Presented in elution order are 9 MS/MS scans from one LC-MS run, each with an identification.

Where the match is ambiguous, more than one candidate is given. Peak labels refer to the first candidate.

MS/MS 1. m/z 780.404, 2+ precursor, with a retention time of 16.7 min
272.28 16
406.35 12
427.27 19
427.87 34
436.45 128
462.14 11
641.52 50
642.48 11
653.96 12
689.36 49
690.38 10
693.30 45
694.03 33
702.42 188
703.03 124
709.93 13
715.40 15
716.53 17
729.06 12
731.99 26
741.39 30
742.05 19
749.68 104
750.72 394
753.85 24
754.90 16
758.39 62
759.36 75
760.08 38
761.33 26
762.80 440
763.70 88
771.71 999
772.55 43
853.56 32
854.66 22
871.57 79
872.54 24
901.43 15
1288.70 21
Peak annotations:
y_2 +PR: 272.28
y_5 +GRR: 641.52
y_7 +TE: 871.57
y_7^2+: 436.45
b_6: 689.36
b_11: 1288.70
y_7-18: 853.56
b_8-18: 901.43
precursor-18^2+: 771.71
y_5 isotope: 642.48
b_6 isotope: 690.38
y_7-18 isotope: 854.66
y_7 isotope: 872.54
Matches:
1) VQQFADTEGRRPR (90%)
Monoisotopic mass: 1558.7964 Da
Matched intensity: 43%
Order taken from the database: V1-D6, T7-E8, G9-R11, P12-R13

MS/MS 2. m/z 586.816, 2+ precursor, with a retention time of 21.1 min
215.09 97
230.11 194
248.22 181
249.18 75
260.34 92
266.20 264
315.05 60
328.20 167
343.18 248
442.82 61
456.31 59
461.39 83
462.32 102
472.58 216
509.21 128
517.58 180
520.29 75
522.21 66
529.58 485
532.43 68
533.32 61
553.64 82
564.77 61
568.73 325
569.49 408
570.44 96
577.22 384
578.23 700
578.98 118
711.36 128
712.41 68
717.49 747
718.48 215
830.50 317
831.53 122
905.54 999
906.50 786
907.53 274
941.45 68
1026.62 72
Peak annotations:
y_4: 461.39
y_5 +A: 532.43
y_7 +GQ: 717.49
y_8 +I: 830.50
y_9^2+ +L: 472.58
y_10^2+ +N: 529.58
b_2 +DN: 230.11
b_3 +L: 343.18
b_4 +I: 456.31
b_10: 1026.62
y_10-18^2+: 520.29
a_3: 315.05
precursor-18^2+: 578.23
y_7 isotope: 718.48
y_8 isotope: 831.53
Matches:
1) DNLIGQAGKEK (99%)
Monoisotopic mass: 1171.6197 Da
Matched intensity: 41%
Order taken from the database: G5-Q6, G8-E10

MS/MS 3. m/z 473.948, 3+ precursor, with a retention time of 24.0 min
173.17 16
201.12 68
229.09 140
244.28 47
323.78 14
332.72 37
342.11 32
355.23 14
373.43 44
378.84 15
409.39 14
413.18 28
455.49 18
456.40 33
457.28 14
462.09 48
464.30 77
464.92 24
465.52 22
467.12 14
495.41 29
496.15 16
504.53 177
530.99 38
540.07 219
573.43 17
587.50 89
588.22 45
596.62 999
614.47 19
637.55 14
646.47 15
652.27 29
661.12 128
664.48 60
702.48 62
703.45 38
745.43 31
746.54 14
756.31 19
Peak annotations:
y_6: 664.48
y_6^2+: 332.72
y_10^2+: 504.53
y_11^2+ +A: 540.07
y_12^2+ +L: 596.62
y_13^2+ +E: 661.12
b_2 +VE: 229.09
b_3 +L: 342.11
b_4 +A: 413.18
y_12-18^2+: 587.50
a_2: 201.12
Matches:
1) VELAGASKPAIVHK (99%)
Monoisotopic mass: 1418.8245 Da
Matched intensity: 71%
Order taken from the database: G5-K8, P9-K14

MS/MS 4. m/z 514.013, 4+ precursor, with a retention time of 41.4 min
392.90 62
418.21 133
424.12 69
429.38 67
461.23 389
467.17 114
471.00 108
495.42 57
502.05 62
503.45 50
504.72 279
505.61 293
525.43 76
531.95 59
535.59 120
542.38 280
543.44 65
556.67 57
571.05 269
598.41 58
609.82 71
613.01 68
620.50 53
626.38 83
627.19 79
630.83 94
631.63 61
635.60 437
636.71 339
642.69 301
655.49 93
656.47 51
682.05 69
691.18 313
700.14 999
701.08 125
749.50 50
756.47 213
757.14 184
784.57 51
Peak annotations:
y_4: 461.23
y_8^2+: 471.00
y_9^2+ +E: 535.59
y_10^2+ +A: 571.05
y_11^2+ +E: 635.60
y_12^2+ +E: 700.14
y_12^3+: 467.17
y_13^3+ +I: 504.72
y_17^3+: 642.69
b_4: 429.38
b_5 +L: 542.38
b_6 +I: 655.49
b_7 +E: 784.57
y_13^2+ or a_7: 756.47
b_5 isotope: 543.44
b_6 isotope: 656.47
Matches:
1) KAQTLIEEAEHRADNAEK (99%)
Monoisotopic mass: 2052.0236 Da
Matched intensity: 60%
Order taken from the database: A2-T4, H11-D14, N15-K18

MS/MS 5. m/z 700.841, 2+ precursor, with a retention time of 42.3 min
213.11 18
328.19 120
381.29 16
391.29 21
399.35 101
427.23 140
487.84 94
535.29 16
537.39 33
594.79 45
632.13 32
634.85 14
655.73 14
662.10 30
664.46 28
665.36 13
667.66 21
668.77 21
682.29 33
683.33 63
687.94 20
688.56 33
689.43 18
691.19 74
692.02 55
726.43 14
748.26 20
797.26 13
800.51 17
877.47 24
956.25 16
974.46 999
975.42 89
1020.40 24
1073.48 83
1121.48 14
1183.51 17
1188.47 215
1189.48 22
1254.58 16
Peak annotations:
y_3 +YAK: 381.29
y_6 +M[+15.9949]GY: 748.26
y_7 +E: 877.47
y_8 +P: 974.46
y_8^2+: 487.84
y_9 +V: 1073.48
y_9^2+: 537.39
y_10 +D: 1188.47
y_10^2+: 594.79
b_2 +LV: 213.11
b_3 +D: 328.19
b_4 +V: 427.23
b_9: 1020.40
b_10 +Y: 1183.51
b_11 +A: 1254.58
a_4: 399.35
y_8 isotope: 975.42
y_10 isotope: 1189.48
Matches:
1) LVDVPEM[+15.9949]GYYAK (99%)
Monoisotopic mass: 1399.6694 Da
Matched intensity: 78%
Order taken from the database: L1-V2, M7-Y9

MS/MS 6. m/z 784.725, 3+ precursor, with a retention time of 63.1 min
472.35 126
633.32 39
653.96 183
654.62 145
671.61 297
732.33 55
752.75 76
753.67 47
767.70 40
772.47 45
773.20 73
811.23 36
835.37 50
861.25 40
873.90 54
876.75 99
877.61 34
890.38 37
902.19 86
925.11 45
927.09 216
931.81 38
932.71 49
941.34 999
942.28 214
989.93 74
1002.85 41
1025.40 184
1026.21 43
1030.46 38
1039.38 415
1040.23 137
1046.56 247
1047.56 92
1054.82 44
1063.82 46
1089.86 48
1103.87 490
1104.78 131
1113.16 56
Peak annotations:
y_4: 472.35
y_6 +ME: 732.33
y_8 +GT: 890.38
y_16^2+: 925.11
b_5: 633.32
b_14^2+: 811.23
b_15^2+ +M: 876.75
b_16^2+ +E: 941.34
b_18^2+ +PV: 1039.38
b_19^2+ +E: 1103.87
y_11^2+ or b_11^2+: 653.96
y_9 or b_9: 1046.56
Matches:
1) ARFEELNADLFRGTMEPVEK (99%)
Monoisotopic mass: 2351.1580 Da
Matched intensity: 53%
Order taken from the database: A1-E4, L6-R12, G13-T14, P17-V18

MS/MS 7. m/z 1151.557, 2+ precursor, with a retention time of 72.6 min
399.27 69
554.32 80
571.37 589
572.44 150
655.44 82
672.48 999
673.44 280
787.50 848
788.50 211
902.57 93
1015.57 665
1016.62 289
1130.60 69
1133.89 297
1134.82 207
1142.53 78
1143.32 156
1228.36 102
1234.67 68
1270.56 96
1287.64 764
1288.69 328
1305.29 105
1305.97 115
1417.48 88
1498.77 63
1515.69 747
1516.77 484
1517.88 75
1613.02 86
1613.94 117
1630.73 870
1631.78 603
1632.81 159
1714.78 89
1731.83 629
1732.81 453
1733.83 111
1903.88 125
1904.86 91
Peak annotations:
y_6: 672.48
y_7 +D: 787.50
y_8 +D: 902.57
y_9 +L: 1015.57
y_10 +D: 1130.60
y_16: 1731.83
y_18 +GD: 1903.88
b_3 +RLE: 399.27
b_5 +GD: 571.37
b_12: 1287.64
b_14 +LD: 1515.69
b_15 +D: 1630.73
y_6-17: 655.44
y_16-17: 1714.78
b_5-17: 554.32
b_12-17: 1270.56
b_14-17: 1498.77
precursor-18^2+: 1142.53
b_5 isotope: 572.44
y_6 isotope: 673.44
y_7 isotope: 788.50
y_9 isotope: 1016.62
b_12 isotope: 1288.69
b_14 isotope: 1516.77
b_15 isotope: 1631.78
y_16 isotope: 1732.81
y_18 isotope: 1904.86
Matches:
1) RLEGDIAAMQSDLDDALNAQR (90%)
Monoisotopic mass: 2301.1019 Da
Matched intensity: 85%
Order taken from the database: R1-E3, G4-D5, I6-S11, A16-R21

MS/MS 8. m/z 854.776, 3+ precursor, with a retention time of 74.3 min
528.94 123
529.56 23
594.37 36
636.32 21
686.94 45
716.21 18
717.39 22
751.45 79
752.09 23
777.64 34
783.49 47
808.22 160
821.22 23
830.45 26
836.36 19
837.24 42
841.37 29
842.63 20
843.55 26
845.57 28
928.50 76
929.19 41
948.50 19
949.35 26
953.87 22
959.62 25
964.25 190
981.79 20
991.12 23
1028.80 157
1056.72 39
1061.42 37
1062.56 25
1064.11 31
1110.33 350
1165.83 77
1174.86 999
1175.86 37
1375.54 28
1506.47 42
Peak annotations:
y_6: 717.39
y_7 +L: 830.45
y_8 +E: 959.62
y_9^2+ +P: 528.94
y_10^2+ +M: 594.37
y_12^2+ +NA: 686.94
y_13^2+ +E: 751.45
y_14^2+ +I: 808.22
y_16^2+ +QL: 928.50
y_17^2+ +A: 964.25
y_18^2+ +E: 1028.80
y_19^2+ +Y: 1110.33
y_20^2+ +E: 1174.86
y_20^3+: 783.49
y_21^3+ +I: 821.22
b_5: 636.32
b_8 +AQL: 948.50
b_9 +I: 1061.42
b_12 +ENA: 1375.54
b_13 +M: 1506.47
b_9 isotope: 1062.56
Matches:
1) TIEYEAQLIENAMPELQSNIKK (99%)
Monoisotopic mass: 2561.3047 Da
Matched intensity: 81%
Order taken from the database: Q7-L8, N11-A12, Q17-K22

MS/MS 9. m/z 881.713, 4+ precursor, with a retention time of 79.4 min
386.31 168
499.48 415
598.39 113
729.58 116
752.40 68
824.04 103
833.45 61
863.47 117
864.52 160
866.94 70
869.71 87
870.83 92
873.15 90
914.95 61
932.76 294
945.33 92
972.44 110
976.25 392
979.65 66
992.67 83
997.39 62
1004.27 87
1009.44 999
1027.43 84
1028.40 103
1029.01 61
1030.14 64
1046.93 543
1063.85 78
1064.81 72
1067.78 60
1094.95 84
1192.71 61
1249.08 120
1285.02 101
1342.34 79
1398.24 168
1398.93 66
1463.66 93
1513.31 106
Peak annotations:
y_3 +PNR: 386.31
y_4 +L: 499.48
y_5 +V: 598.39
y_6 +M: 729.58
b_18^2+: 972.44
b_19^2+ +I: 1028.40
b_22^2+ +AEQ: 1192.71
b_23^2+ +I: 1249.08
b_24^2+ +A: 1285.02
b_26^2+ +NI: 1398.24
b_27^2+ +M: 1463.66
b_28^2+ +V: 1513.31
y_9-18 or b_28^3+: 1009.44
Matches:
1) GIADAFDLPGLREMVEDIIAEQIANIMVLPNR (90%)
Monoisotopic mass: 3522.8215 Da
Matched intensity: 46%
Order taken from the database: G1-I18, A20-Q22, N25-I26, P30-R32

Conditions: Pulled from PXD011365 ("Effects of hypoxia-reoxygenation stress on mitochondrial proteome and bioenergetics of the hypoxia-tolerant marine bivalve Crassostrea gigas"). Source organism: Magallana gigas. Digest: trypsin. Ions fragmented via CID. Fragment m/z values are accurate only to about 0.5.